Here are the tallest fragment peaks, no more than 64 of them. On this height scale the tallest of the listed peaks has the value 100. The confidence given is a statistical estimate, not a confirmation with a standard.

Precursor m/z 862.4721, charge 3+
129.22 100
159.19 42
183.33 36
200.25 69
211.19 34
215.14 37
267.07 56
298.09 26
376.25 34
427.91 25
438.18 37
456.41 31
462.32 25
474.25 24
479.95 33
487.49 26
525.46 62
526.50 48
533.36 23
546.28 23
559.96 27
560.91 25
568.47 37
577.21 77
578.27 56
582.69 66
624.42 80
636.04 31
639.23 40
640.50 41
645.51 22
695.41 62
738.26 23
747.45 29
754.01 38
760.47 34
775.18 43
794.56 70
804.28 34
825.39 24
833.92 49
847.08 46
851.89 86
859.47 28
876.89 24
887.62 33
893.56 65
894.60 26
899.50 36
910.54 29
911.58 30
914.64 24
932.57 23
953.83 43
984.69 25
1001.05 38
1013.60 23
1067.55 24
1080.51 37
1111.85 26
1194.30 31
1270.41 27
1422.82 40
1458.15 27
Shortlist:
1) AKLVLKDGQPIVEDGEVVAWFSGK (prob. 99%)
Modifications: none
Chemical formula: C119H189N29O35
Theoretical neutral mass: 2584.3901 Da
Error: +1.7 ppm
Share of listed intensity explained: 31%
Bond coverage: 8 of 23
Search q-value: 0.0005
Protein match: Formylmethanofuran dehydrogenase subunit A (Mext_1826, A0ABF7PFH0)
Residues: 473-496
Species: Methylorubrum extorquens
Order taken from the database: A1-K2, L3-L5, K6-I11, V12-D14, G15-E16, W20-K24
Explained peaks: 624.42 = y5, 695.41 = y6, 794.56 = y7, 893.56 = y8, 1422.82 = y13, 200.25 = b2, 525.46 = b5, 582.69 = b11^2, 754.01 = b14^2, 847.08 = b16^2, 129.22 = y1-H2O, 159.19 = imm W, 894.60 = y8 13C

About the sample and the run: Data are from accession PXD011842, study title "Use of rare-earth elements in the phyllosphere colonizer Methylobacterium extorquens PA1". Species sampled: Methylorubrum extorquens PA1. Sample details: strain: PA1; material: bacterial cells. enzyme=trypsin. Measured on Orbitrap Fusion (HCD). MS2 resolution: low (0.5 m/z tolerance).